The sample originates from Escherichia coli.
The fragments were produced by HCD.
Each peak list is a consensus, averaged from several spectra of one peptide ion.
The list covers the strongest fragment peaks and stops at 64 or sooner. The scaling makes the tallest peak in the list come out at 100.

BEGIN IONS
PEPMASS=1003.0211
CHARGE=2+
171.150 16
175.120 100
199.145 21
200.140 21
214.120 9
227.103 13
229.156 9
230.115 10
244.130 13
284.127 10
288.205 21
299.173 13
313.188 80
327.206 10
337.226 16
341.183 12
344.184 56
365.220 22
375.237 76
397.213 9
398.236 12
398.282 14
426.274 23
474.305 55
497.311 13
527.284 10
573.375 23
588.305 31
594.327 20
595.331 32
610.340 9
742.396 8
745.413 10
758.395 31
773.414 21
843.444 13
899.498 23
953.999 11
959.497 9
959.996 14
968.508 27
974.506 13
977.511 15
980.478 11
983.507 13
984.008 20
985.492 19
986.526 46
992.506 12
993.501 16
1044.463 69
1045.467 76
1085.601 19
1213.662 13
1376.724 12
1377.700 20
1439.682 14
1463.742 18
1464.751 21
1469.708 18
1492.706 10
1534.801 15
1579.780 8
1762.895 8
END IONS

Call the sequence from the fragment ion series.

The precursor sits at m/z 1003.0211 with charge 2+, so the neutral mass is 2004.028 Da.

y-ion series, C-terminus onward, starting at 19.018 (water plus a proton):
y1 175.120: +156.102 = R
y2 288.205: +113.085 = L/I
y3 375.237: +87.032 = S
y4 474.305: +99.068 = V
y5 573.375: +99.070 = V
y? 899.498: +326.123 = a gap consistent with Y + Y
y? 986.526: +87.028 = S
y? 1085.601: +99.075 = V
y? 1213.662: +128.061 = Q
y? 1579.780: +366.118 = residues left unassigned
From: last y ion; to: whole peptide (MH+); difference: 425.25 = residues left unassigned

Starting from a proton (1.007), the b series reads from the N-terminus:
b2 199.145: +198.138 = a gap consistent with V + V
b3 313.188: +114.043 = N
b4 426.274: +113.086 = L/I
b5 497.311: +71.037 = A

From b 497.311, y 1213.662 and the neutral mass: 295.07 = residues left unassigned

From these steps alone: (198.138 Da)NLA(295.07 Da)QVS(326.123 Da)VVSLR. L stands for leucine or isoleucine, which have the same mass.

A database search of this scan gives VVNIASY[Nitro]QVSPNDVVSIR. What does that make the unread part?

VV weighs 198.137, for the gap of 198.138.
SY[Nitro] weighs 295.080, for the gap of 295.07.
PND weighs 326.123, for the gap of 326.123.
The peptide's calculated mass is 2004.028 Da.

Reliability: confident, 99%
Peak identities:
* 175.120 = y1+
* 313.188 = b3+
* 375.237 = y3+
* 474.305 = y4+
* 986.526 = y9+
* 573.375 = y5+
* 426.274 = b4+
* 899.498 = y8+
* 199.145 = b2+
* 288.205 = y2+
* 1085.601 = y10+
* 171.150 = a2+
* 398.282 = a4+
* 497.311 = b5+
* 299.173 = int NIA
* 1213.662 = y11+
* 398.236 = int VNIA
* 327.206 = int VNI
* 1579.780 = y14+